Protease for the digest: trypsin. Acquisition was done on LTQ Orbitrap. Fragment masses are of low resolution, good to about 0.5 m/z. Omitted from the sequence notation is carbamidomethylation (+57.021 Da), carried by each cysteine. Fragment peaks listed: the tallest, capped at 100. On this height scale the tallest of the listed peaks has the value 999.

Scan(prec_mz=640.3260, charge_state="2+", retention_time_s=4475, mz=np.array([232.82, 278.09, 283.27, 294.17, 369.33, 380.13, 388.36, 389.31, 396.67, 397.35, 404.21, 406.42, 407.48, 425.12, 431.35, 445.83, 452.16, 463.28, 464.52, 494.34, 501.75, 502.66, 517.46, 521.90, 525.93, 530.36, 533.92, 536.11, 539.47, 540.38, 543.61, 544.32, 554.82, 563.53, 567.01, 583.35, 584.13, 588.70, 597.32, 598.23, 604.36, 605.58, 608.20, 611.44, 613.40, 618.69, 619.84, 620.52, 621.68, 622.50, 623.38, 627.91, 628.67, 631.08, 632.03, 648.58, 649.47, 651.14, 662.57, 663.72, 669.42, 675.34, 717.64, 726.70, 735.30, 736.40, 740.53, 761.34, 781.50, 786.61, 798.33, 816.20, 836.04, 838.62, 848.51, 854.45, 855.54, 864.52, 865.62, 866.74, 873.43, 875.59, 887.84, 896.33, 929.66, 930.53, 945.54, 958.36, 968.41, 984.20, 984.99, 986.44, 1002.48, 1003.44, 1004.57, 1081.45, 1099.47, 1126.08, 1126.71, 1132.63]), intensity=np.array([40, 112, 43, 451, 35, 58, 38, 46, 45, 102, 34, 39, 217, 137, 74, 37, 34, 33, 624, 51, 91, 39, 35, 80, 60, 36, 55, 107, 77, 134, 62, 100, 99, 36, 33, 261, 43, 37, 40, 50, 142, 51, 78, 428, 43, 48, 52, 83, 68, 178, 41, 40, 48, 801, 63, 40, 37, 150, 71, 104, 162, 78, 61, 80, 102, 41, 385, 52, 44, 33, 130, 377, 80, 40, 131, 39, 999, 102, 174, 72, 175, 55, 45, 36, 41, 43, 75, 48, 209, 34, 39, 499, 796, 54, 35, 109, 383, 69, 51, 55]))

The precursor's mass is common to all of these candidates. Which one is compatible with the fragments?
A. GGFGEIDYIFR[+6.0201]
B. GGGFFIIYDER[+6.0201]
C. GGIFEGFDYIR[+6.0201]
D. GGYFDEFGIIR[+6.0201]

D, that is, GGYFDEFGIIR[+6.0201]. Tally of matched b and y ions: 4 for A, 8 for B, 6 for C and 17 for D.

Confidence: firm, 99%
Labelled peaks:
ion	m/z
b3	278.09
y2	294.17
y3-H2O	389.31
a4	397.35
y3	407.48
b4	425.12
y4	464.52
y8++	501.75
b5	540.38
y9++	583.35
y5	611.44
parent-H2O++	631.08
b6-H2O	651.14
b6	669.42
y6	740.53
b7-H2O	798.33
b7	816.20
y7	855.54
b8	873.43
b9-H2O	968.41
b9	986.44
y8	1002.48
y8 isotope	1003.44
b10-H2O	1081.45
b10	1099.47